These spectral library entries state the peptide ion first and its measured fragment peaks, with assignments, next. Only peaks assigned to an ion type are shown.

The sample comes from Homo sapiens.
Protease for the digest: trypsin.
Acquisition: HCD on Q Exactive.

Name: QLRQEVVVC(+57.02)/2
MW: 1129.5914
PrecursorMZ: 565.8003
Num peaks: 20
133.043 146 C(cam) immonium
179.048 999 y1+
278.116 496 y2+
319.172 48 b5-H2O++
369.200 51 b6-NH3++
377.184 50 y3+
377.713 60 b6++
398.248 34 b3+
427.248 141 b7++
476.781 66 b8++
556.797 74 precursor-H2O++
557.283 129 precursor-NH3++
627.355 76 a5+
638.322 50 b5-NH3+
655.349 239 b5+
726.420 54 a6+
754.419 291 b6+
836.458 44 b7-NH3+
853.486 509 b7+
952.553 274 b8+
Chance of being right: 98%